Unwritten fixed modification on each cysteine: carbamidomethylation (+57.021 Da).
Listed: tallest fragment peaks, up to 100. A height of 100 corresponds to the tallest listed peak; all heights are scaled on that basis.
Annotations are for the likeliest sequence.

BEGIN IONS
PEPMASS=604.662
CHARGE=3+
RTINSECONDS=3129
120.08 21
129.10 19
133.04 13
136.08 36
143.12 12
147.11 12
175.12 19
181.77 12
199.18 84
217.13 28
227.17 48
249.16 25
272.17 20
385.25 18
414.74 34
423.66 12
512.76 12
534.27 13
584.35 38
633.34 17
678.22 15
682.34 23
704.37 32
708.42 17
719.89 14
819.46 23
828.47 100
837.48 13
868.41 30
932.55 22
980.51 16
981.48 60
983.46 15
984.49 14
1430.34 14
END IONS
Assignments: 828.47 y7 | 584.35 y5 | 414.74 y7++ | 819.46 b8-H2O | 120.08 imm. F | 272.17 y2 | 175.12 y1 | 385.25 y3 | 708.42 b7 | 984.49 b9 | 837.48 b8
Peptide candidates: {"VPITPSIEM[Oxidation]PFAQIPR": "high, 90%"}
Modified residues: oxidation on M9
Monoisotopic mass: 1810.9651 Da
Bonds covered: 7 of 15
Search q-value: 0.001
Protein's organism: Caenorhabditis elegans
Order not fixed by the main ion series: V1-I7, P10-F11, A12-Q13

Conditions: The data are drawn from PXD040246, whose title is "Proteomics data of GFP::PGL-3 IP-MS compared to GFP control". This one is from Caenorhabditis elegans. The proteins were cleaved with trypsin. Measured on Orbitrap Exploris 480 (HCD).